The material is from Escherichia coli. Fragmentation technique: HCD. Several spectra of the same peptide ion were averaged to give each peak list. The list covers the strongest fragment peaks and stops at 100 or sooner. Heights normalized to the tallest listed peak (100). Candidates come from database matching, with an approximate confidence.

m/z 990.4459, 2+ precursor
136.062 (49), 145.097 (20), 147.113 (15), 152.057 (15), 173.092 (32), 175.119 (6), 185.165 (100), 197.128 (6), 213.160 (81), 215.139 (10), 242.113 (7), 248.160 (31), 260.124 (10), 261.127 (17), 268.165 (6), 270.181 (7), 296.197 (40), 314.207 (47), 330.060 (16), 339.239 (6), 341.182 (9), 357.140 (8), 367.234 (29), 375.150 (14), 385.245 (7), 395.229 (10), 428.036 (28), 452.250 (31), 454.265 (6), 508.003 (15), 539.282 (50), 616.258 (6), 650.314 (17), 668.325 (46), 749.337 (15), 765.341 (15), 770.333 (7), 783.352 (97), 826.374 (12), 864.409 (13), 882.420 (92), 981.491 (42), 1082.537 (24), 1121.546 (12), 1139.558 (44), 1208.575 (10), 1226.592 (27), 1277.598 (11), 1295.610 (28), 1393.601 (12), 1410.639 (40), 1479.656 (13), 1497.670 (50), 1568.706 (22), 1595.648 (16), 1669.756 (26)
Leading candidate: VITASDS[+79.9663]SGTVVDESGFTK (80%); VITASDSS[+79.9663]GTVVDESGFTK (15%)
The site of the modification is ambiguous.
Source protein: NADP-specific glutamate dehydrogenase (gdhA, P00370)
Position in protein: 258-276
Taxon: Escherichia coli
Annotation for the leading candidate:
  145.097 int TA-CO
  147.113 y1
  173.092 int TA
  185.165 a2
  197.128 int IT-H2O
  213.160 b2
  215.139 int IT
  242.113 int TAS-H2O
  248.160 y2
  260.124 int TAS
  296.197 b3-H2O
  314.207 b3
  367.234 b4-H2O
  375.150 int TASD
  385.245 b4
  395.229 y3
  452.250 y4
  454.265 b5-H2O
  539.282 y5
  650.314 y6-H2O
  668.325 y6
  749.337 y15-H3PO4^2+
  765.341 y7-H2O
  783.352 y7
  864.409 y8-H2O
  882.420 y8
  981.491 y9
  1082.537 y10
  1121.546 y11-H2O
  1139.558 y11
  1208.575 y12-H2O
  1226.592 y12
  1295.610 y13-H3PO4
  1393.601 y13
  1410.639 y14-H3PO4
  1497.670 y15-H3PO4
  1568.706 y16-H3PO4
  1595.648 y15
  1669.756 y17-H3PO4